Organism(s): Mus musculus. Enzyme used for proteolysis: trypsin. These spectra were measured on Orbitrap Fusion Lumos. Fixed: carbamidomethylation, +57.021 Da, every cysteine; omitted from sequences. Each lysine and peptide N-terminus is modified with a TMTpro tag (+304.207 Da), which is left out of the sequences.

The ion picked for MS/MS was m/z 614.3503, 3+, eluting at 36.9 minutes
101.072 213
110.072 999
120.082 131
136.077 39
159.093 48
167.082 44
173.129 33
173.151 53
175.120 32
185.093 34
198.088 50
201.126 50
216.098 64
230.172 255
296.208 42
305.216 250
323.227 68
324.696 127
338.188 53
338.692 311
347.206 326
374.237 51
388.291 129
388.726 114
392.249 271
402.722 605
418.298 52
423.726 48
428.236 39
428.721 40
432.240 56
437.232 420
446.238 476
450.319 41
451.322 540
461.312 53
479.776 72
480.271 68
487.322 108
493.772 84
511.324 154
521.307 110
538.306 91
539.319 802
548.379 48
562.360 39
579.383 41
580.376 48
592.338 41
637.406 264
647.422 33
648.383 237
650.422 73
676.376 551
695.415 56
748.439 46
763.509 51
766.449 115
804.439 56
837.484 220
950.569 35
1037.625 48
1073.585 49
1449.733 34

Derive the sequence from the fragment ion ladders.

The precursor m/z of 614.3503 at charge 3+ translates to a neutral mass of 1840.029 Da.

In the y series, reading runs from the C-terminus and begins at water plus a proton (19.018):
y1 451.322: +432.304 = K(+304.21)
y2 637.406: +186.084 = W
y3 766.449: +129.043 = E
y4 837.484: +71.035 = A
y5 950.569: +113.085 = L/I
Delta (MH+ - last y): 890.47 = a gap, not read here

Reading the b ions from the N-terminus, with a proton (1.007) as the start:
b1 392.249: +391.242 = S with the terminal +304.21
b2 539.319: +147.070 = F
b3 676.376: +137.057 = H
b4 804.439: +128.063 = Q

Given the precursor mass, the b ion at 804.439 and the y ion at 950.569 break bonds that are 87.04 apart: S

The matched peptide reads SFHQSLAEWK and has a calculated mass of 1840.013 Da. Telling L from I takes more than these masses.

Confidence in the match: very high, 99%
Marked peaks: 101.072 Q immonium, 110.072 H immonium, 120.082 F immonium, 159.093 W immonium, 173.129 internal SL-CO, 198.088 internal QS-H2O, 201.126 internal SL, 216.098 internal QS, 305.216 whole tag, 338.692 b3++, 392.249 b1, 402.722 b4++, 437.232 b5-H2O++, 446.238 b5++, 451.322 y1, 493.772 b6-H2O++, 511.324 a2, 521.307 b2-H2O, 539.319 b2, 637.406 y2, 648.383 a3, 676.376 b3, 748.439 y3-H2O, 766.449 y3, 804.439 b4, 837.484 y4, 950.569 y5